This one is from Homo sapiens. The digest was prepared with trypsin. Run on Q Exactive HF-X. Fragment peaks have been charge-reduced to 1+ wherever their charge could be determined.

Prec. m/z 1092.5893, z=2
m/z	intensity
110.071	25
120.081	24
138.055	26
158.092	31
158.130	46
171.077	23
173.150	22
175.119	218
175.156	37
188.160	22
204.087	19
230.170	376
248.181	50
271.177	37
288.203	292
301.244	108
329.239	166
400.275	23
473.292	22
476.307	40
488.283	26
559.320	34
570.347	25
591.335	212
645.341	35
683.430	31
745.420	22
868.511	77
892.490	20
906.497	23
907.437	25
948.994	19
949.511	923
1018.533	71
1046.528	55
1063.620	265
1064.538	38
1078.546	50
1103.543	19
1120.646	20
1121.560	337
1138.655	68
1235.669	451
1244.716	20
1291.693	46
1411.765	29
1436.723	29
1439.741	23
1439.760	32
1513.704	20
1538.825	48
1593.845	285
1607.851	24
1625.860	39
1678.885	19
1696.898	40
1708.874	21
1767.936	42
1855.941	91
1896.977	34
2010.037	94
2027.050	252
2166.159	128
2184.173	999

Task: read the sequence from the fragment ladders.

The precursor at m/z 1092.5893 with charge 2+ has a neutral mass of 2183.164 Da.

y ions in order from the C-terminus, measured from water plus a proton (19.018):
y1 175.119: +156.101 = R
y2 288.203: +113.084 = L/I
y4 488.283: +200.080 = a gap that may be A + E (this step gives no order)
y5 559.320: +71.037 = A
y7 745.420: +186.100 = a gap that may be S + V (this step gives no order)
y8 892.490: +147.070 = F
y9 949.511: +57.021 = G
y10 1064.538: +115.027 = tentatively D
y11 1121.560: +57.022 = G
y13 1593.845: +472.285 = a gap that may be D + K(+229.16) (this step gives no order)
y14 1708.874: +115.029 = D
y15 1855.941: +147.067 = F
Last y ion to MH+: 328.23 = V with the terminal +229.16

b ions in order from the N-terminus, measured from a proton (1.007):
b1 329.239: +328.232 = V with the terminal +229.16
b2 476.307: +147.068 = F
b3 591.335: +115.028 = D
b5 1063.620: +472.285 = a gap that may be D + K(+229.16) (this step gives no order)
b6 1120.646: +57.026 = G
b7 1235.669: +115.023 = tentatively D
b9 1439.760: +204.091 = a gap that may be F + G (this step gives no order)
b10 1538.825: +99.065 = V
b11 1625.860: +87.035 = S
b12 1696.898: +71.038 = A
b13 1767.936: +71.038 = A
b14 1896.977: +129.041 = E
Between the last b ion and the whole peptide (MH+ - H2O): 269.18 = a gap that may be L/I + R (this step gives no order)

Result: (tmt)-VFD[gap 472.285]G[gap 115.023]GFVSAAELR, incomplete where a mass is shown. Any L could be I.

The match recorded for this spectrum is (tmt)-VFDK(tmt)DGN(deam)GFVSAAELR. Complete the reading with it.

K(tmt)D accounts for the 472.285 gap (calc. 472.285).
N(deam) accounts for the 115.023 gap (calc. 115.027).
Peptide mass: 2183.163 Da (calculated).

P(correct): 99%
Marked peaks: {"immonium F": 120.081, "y_1-NH3": 158.092, "y_1": 175.119, "cleaved tag": 230.170, "y_2-NH3": 271.177, "y_2": 288.203, "a_1": 301.244, "b_1": 329.239, "int(DK(tmt))": 473.292, "b_2": 476.307, "y_4": 488.283, "y_5": 559.320, "b_3": 591.335, "int(DK(tmt)DG)": 645.341, "y_7": 745.420, "y_8": 892.490, "b_14++": 948.994, "y_9": 949.511, "y_10-H2O": 1046.528, "b_5": 1063.620, "y_10": 1064.538, "y_11-H2O": 1103.543, "b_6": 1120.646, "y_11": 1121.560, "b_7": 1235.669, "a_9": 1411.765, "b_9": 1439.760, "b_10": 1538.825, "y_13": 1593.845, "b_11-H2O": 1607.851, "b_11": 1625.860, "b_12-H2O": 1678.885, "b_12": 1696.898, "y_14": 1708.874, "b_13": 1767.936, "y_15": 1855.941, "b_14": 1896.977, "p": 2184.173}